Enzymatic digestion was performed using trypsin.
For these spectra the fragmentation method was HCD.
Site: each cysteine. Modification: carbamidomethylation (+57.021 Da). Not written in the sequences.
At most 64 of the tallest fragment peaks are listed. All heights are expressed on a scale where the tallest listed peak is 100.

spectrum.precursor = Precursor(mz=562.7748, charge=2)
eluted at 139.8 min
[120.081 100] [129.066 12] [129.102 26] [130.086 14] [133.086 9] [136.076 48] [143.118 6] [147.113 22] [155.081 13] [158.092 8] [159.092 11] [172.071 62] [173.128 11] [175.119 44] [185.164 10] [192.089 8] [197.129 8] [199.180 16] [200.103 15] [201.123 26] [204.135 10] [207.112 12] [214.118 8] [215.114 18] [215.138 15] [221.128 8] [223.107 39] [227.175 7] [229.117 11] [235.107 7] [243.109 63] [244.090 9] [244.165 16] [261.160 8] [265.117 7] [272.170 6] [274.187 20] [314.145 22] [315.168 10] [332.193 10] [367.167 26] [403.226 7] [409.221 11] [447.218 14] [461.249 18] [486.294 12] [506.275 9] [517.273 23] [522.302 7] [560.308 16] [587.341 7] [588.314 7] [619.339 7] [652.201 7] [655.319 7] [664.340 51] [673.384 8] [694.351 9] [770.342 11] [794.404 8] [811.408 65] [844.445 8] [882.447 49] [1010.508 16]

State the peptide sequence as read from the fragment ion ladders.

With a charge of 2+, the precursor at m/z 562.7748 amounts to 1123.535 Da as a neutral molecule.

y ions: C-terminus first, starting mass water plus a proton (19.018):
y1 175.119: +156.101 = R
y2 274.187: +99.068 = V
y3 403.226: +129.039 = E
y4 517.273: +114.047 = N
y5 664.340: +147.067 = F
y6 811.408: +147.068 = F
y7 882.447: +71.039 = A
y 1010.508: +128.061 = possibly Q, or A + G (order not shown)
Step from the last y ion to MH+: 114.03 = a mass that would fit N, or G + G

The b ions, taken from the N-terminus, build up from a proton (1.007):
b2 172.071: +171.064 = possibly G + N (order not shown)
b3 243.109: +71.038 = A
b4 314.145: +71.036 = A

Across the two ladders, b 172.071 to the complement of y 1010.508: 57.03 = G

Sequence with mass gaps: [114.03]GAAFFNEVR.

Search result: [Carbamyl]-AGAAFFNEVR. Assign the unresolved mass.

- [Carbamyl]-A: calculated 114.043, observed 114.03
Total: 1123.541 Da calculated, 1123.535 Da from the precursor.

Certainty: 0.99
Marked peaks: 120.081: immonium F | 129.066: int(GA) | 158.092: y1-NH3 | 172.071: b2 | 175.119: y1 | 200.103: int(GAA) | 201.123: int(EV-CO) | 215.114: a3 | 229.117: int(EV) | 243.109: b3 | 244.090: int(NE) | 274.187: y2 | 314.145: b4 | 403.226: y3 | 517.273: y4 | 664.340: y5 | 811.408: y6 | 882.447: y7 | 1010.508: y9